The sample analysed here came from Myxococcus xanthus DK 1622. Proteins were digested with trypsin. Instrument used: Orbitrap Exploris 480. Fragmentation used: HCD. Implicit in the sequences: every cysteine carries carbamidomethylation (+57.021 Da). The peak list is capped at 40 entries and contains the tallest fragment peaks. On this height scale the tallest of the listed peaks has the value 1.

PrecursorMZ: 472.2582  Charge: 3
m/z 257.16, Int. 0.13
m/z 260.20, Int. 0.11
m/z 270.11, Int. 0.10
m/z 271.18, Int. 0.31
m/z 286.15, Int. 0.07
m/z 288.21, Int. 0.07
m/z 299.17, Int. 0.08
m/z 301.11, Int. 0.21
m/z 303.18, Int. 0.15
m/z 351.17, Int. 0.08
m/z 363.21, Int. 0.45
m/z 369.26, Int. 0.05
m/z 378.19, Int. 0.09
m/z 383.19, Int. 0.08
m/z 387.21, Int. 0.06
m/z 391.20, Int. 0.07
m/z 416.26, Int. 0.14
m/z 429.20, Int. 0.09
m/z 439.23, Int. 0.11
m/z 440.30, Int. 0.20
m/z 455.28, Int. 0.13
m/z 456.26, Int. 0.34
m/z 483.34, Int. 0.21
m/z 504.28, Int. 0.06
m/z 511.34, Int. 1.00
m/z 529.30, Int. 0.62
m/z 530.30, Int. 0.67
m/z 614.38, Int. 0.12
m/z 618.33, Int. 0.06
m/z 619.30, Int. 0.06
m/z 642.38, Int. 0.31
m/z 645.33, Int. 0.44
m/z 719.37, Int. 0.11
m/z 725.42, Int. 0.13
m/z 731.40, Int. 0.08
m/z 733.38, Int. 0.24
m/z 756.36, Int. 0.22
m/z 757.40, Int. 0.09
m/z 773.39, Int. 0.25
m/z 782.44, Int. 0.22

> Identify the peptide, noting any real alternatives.
1. RLVAAMQDNIQR - 99%

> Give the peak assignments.
286.15 [y(2)-NH3]; 303.18 [y(2)]; 369.26 [b(3)]; 378.19 [y(6)-H2O++]; 416.26 [y(3)]; 440.30 [b(4)]; 483.34 [a(5)]; 511.34 [b(5)]; 530.30 [y(4)]; 614.38 [a(6)]; 642.38 [b(6)]; 645.33 [y(5)]; 756.36 [y(6)-NH3]; 773.39 [y(6)]

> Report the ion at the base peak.
For m/z 511.34, the assignment is b(5): the first 5 residues (RLVAA), charge 1+.

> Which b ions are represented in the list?
b3, b4, b5 and b6.

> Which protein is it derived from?
DUF3467 domain-containing protein (MXAN_6763, Q1CXJ2), residues 67 to 78.